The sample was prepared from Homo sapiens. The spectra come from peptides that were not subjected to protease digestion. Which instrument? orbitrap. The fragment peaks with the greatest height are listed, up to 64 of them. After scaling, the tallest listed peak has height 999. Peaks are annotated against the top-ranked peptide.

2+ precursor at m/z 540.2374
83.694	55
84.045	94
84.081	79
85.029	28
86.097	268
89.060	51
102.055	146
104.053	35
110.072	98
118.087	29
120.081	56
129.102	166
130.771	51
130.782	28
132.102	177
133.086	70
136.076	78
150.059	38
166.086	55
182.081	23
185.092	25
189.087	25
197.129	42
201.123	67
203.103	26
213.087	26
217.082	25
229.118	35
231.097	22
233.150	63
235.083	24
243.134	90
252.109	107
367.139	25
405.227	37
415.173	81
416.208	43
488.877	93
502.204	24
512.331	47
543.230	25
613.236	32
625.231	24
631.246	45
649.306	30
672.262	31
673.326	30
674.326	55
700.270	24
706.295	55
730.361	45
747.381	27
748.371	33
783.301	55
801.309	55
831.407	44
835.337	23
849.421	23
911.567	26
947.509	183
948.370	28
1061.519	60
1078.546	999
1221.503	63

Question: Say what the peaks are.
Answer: y1 (132.102), b2 (252.109), b3 (415.173), b4 (502.204), b5 (631.246), b8 (948.370), y2-H2O (243.134), b2-NH3 (235.083), b5-H2O (613.236), b6-H2O (700.270), b7-H2O (801.309), E-H2O immonium (84.045), L/I immonium (86.097), E immonium (102.055), H immonium (110.072), Y immonium (136.076)

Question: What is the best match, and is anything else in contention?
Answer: NHYSESTEL
Confidence in the match: 99%